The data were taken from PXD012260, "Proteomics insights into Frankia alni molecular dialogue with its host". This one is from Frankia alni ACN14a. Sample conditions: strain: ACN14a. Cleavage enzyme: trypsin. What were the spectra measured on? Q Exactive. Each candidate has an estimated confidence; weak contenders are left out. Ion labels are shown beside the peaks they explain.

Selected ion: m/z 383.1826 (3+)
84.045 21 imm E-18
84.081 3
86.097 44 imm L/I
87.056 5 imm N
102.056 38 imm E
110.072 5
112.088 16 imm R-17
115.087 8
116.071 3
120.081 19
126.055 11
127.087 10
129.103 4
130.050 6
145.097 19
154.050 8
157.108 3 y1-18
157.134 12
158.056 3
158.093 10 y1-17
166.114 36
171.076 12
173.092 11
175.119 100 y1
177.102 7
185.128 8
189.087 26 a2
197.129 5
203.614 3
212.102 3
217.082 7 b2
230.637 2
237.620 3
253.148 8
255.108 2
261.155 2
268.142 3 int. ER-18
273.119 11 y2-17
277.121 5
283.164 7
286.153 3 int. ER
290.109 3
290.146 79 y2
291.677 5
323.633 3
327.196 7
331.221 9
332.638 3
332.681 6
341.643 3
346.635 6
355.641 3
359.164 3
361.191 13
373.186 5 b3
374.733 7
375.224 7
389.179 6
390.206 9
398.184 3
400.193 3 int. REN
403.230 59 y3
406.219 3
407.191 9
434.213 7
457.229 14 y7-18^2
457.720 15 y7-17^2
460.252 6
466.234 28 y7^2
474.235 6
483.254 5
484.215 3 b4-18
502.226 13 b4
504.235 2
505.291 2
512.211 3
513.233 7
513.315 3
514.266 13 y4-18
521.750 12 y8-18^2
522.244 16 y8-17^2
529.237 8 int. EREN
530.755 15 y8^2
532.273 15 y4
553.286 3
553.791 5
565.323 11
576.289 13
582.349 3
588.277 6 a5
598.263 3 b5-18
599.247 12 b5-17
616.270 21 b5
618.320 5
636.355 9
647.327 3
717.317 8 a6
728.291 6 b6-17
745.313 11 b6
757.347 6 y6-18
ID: SERENELDR (confidence 0.99)
Chemical formula: C44H74N16O20
Calculated mass: 1146.5265 Da
Backbone bonds with an ion: 8 of 8
Protein's organism: Frankia alni